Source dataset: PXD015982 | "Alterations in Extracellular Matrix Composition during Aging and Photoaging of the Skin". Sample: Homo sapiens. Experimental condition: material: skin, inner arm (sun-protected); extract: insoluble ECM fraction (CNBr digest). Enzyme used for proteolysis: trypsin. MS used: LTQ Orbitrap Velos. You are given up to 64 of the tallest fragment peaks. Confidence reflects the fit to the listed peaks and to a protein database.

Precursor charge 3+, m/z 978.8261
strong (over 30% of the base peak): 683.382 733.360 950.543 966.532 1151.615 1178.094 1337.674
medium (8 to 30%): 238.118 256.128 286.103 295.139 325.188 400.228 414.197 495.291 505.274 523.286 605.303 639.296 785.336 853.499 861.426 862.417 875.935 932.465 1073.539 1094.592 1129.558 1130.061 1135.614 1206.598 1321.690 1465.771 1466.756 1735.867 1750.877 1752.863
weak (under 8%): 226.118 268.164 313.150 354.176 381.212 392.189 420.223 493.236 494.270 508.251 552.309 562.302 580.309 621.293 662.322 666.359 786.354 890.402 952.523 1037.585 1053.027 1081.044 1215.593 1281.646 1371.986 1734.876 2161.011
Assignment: GPTGPIGPPGPAGQP[+15.9949]GDKGEGGAP[+15.9949]GLP[+15.9949]GIAGPR (0.70)
Neutral mass: 2933.456 Da
Fragment ions:
- y4, 400.23
- y7, 683.38
- y9, 853.50
- y10, 966.53
- y11, 1037.59
- y12, 1094.59
- y13, 1151.62
- y15, 1337.67
- y16, 1465.77
- y19, 1750.88
- y19^2+, 875.94
- y24^2+, 1081.04
- y25^2+, 1129.56
- y26^2+, 1178.09
- y27^2+, 1206.60
- b3, 256.13
- b4, 313.15
- b6, 523.29
- b7, 580.31
- y7-NH3, 666.36
- b3-H2O, 238.12
- b4-H2O, 295.14
- b5-H2O, 392.19
- b6-H2O, 505.27
- b7-H2O, 562.30
- a6, 495.29
- a7, 552.31
- internal-GPA, 226.12
- internal-GPI, 268.16
- internal-P[+15.9949]GD, 286.10
- internal-GPIG, 325.19
- internal-PAGQ, 354.18
- internal-P[+15.9949]GDK, 414.20
- internal-PPGPA, 420.22
- internal-PGPAGQ, 508.25
- y25^2+ isotope, 1130.06